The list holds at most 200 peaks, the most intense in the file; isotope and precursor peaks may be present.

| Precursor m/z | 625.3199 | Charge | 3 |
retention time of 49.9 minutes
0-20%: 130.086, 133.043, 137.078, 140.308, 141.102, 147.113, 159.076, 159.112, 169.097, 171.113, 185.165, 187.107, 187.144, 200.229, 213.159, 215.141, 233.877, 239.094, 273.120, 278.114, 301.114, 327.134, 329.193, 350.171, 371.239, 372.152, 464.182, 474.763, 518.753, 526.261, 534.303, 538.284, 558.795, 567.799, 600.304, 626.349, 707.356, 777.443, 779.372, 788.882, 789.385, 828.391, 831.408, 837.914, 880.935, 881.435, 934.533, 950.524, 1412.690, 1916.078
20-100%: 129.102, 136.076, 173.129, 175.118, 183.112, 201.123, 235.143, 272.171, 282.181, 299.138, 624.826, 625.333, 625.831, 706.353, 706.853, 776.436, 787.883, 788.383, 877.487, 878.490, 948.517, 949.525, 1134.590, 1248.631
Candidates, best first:
- ISVYYNE[Carbamidomethyl]ATGGKYVPR, 0.90
Modifications: carbamidomethylation on E7 | Elemental formula: C85H128N22O26 | Calculated monoisotopic mass: 1872.9370 Da | Share of listed intensity explained: 70% | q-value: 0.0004 | Protein: Tubulin beta-5 chain (Tubb5, P99024) | Location: 47-62 | Taxon: Mus musculus | Order taken from the database: G10-K12
Fragment annotation:
imm. Y	136.076
imm. Y+i	137.078
int TG	159.076
int SV-CO	159.112
int SV-H2O	169.097
a(2)	173.129
y(1)	175.118
b(2)-H2O	183.112
int SV	187.107
b(2)	201.123
y(2)	272.171
int NE[Carbamidomethyl]-CO	273.120
int YN	278.114
b(3)-H2O	282.181
int YY-CO	299.138
int NE[Carbamidomethyl]	301.114
int YY	327.134
int SVY	350.171
y(3)	371.239
int NE[Carbamidomethyl]A	372.152
y(9)^2	474.763
y(4)	534.303
y(10)-H2O^2	558.795
y(10)^2	567.799
y(12)^2	706.353
y(12)^2+i	706.853
y(12)^2+2i	707.356
y(7)	776.436
y(7)+i	777.443
y(13)-NH3^2	779.372
y(13)^2	787.883
y(13)^2+i	788.383
y(13)^2+2i	788.882
y(13)^2+3i	789.385
y(8)	877.487
y(8)+i	878.490
y(15)^2	880.935
y(15)^2+i	881.435
y(9)	948.517
y(9)+i	949.525
y(9)+2i	950.524
y(10)	1134.590
y(11)	1248.631

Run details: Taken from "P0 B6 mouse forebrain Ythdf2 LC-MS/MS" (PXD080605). Sample from Mus musculus. Forebrain lysate co-immunoprecipitated with Ythdf2 antibody or IgG on Protein A/G Dynabeads; SDS-PAGE, in-gel reduction, alkylation and trypsin/Lys-C digestion; C18 cleanup; nanoLC (PepMap C18, 50 cm) on a Q Exactive Plus. Conditions of this sample: strain: C57BL/6; material: forebrain; time: postnatal day 0; genotype: Mettl14 conditional knockout (Nestin-Cre); treatment: Ythdf2 antibody pull-down; extract: co-immunoprecipitation, in-gel digest. The protease here was trypsin. Acquisition details: instrument Q Exactive Plus, fragmentation HCD.